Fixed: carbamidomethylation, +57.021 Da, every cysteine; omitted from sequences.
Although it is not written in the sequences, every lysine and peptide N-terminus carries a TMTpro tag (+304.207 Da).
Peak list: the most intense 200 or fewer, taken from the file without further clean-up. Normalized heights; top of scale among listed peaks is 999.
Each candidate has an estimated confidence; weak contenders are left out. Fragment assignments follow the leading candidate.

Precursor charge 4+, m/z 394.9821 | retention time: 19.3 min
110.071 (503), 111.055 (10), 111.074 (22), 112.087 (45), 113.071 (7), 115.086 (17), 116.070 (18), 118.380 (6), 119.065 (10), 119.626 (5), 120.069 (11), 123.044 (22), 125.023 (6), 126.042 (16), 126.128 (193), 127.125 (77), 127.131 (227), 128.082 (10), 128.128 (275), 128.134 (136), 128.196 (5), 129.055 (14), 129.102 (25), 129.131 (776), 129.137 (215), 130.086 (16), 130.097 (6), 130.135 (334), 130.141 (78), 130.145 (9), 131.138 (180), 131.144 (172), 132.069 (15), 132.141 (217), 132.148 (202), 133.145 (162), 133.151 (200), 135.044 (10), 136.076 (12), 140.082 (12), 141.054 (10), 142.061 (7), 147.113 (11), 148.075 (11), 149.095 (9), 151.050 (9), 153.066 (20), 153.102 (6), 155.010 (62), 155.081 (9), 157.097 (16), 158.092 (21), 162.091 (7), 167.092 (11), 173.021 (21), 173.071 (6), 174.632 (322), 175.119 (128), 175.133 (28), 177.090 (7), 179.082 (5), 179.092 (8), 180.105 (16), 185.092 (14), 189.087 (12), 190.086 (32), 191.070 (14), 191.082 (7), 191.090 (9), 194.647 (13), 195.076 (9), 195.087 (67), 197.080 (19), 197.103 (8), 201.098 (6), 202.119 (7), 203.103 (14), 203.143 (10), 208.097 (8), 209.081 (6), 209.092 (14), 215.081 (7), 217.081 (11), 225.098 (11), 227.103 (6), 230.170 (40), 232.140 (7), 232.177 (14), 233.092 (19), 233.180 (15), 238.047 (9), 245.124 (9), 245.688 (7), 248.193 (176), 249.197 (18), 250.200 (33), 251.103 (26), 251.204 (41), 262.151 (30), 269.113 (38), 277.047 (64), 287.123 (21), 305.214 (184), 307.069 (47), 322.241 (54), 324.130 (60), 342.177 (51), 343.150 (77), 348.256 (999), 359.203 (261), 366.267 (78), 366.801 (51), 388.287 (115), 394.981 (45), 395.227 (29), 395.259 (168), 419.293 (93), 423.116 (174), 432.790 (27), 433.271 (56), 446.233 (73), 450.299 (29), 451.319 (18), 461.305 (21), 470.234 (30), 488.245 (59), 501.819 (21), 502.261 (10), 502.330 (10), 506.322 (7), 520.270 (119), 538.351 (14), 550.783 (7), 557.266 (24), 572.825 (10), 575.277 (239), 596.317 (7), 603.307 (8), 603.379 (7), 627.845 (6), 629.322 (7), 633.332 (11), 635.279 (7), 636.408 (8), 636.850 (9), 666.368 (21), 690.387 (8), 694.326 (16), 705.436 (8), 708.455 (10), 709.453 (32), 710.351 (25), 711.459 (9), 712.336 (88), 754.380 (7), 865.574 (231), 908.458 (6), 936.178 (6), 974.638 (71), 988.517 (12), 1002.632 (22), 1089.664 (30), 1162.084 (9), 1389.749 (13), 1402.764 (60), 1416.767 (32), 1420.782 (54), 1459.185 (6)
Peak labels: {"175.119": "y1 +R", "262.151": "y2 +S", "359.203": "y3 +P", "180.105": "y3++", "488.245": "y4 +E", "575.277": "y5 +S", "712.336": "y6 +H", "572.825": "y7++ +K", "433.271": "b1 +Q", "865.574": "b2 +K", "1002.632": "b3 +H", "501.819": "b3++", "1089.664": "b4 +S", "158.092": "y1-NH3", "245.124": "y2-NH3", "342.177": "y3-NH3", "470.234": "y4-H2O", "557.266": "y5-H2O", "694.326": "y6-H2O", "974.638": "a3", "394.981": "p++++", "110.071": "immonium H", "112.087": "immonium R-NH3", "305.214": "cleaved tag", "126.128": "tag reporter", "127.125": "tag reporter", "127.131": "tag reporter", "128.128": "tag reporter", "128.134": "tag reporter", "129.131": "tag reporter", "129.137": "tag reporter", "130.135": "tag reporter", "130.141": "tag reporter", "130.145": "tag reporter", "131.138": "tag reporter", "131.144": "tag reporter", "132.141": "tag reporter", "132.148": "tag reporter", "133.145": "tag reporter", "133.151": "tag reporter", "111.074": "immonium H M+1"}
Putative peptide: QKHSEPSR
ID confidence: 99%
Modified residues: only the fixed ones; Matched intensity: 57%; Bond coverage: 7 of 7; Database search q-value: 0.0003; Source protein: Neurofilament light polypeptide (Nefl, P19527); Position in protein: 127-134; Taxon: Rattus norvegicus; Observed mass: 1575.899 Da; Order taken from the database: none

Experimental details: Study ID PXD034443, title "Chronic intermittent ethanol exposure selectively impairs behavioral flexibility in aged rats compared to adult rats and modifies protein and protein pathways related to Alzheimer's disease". Species: Rattus norvegicus. The sample: material: hippocampus; time: aged (70 weeks old at start); extract: phosphopeptide enrichment; tmt mix: ethanol gavage and water gavage rats; fraction: 5. The proteins were cleaved with trypsin. Data were collected on Q Exactive HF.